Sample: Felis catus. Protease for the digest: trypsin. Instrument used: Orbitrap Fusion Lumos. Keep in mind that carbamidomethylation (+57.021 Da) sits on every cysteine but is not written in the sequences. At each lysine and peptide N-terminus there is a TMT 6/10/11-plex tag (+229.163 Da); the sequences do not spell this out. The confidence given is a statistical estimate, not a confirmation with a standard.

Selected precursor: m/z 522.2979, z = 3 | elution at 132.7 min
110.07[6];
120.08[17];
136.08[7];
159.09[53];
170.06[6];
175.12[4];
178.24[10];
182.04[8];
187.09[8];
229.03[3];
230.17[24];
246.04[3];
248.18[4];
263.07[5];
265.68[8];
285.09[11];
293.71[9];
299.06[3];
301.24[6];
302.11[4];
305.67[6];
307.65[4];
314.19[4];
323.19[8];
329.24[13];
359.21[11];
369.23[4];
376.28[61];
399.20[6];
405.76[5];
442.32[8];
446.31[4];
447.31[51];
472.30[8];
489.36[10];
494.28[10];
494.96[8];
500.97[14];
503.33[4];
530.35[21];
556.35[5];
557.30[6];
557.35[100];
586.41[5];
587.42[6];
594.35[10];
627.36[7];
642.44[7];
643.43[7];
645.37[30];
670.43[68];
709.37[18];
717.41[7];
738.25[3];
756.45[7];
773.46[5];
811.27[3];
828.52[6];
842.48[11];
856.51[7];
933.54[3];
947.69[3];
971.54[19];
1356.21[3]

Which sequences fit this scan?
VIDLWDM(+15.99)AK
Posterior probability: 99%

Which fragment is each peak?
159.09 = W immonium, 230.17 = intact tag, 263.07 = internal-DM(+15.99), 301.24 = a1, 302.11 = internal-WD, 329.24 = b1, 376.28 = y1, 442.32 = b2, 447.31 = y2, 500.97 = precursor-CH4SO³⁺, 530.35 = y3-CH4SO, 557.35 = b3, 594.35 = y3, 642.44 = a4, 645.37 = y4-CH4SO, 670.43 = b4, 709.37 = y4, 828.52 = a5, 856.51 = b5, 971.54 = b6

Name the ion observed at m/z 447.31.
That peak, m/z 447.31, is y2: the last 2 residues (AK), charge 1+.

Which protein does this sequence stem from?
LDL receptor related protein associated protein 1 (LRPAP1, A0ABI7ZB08), residues 413 to 421.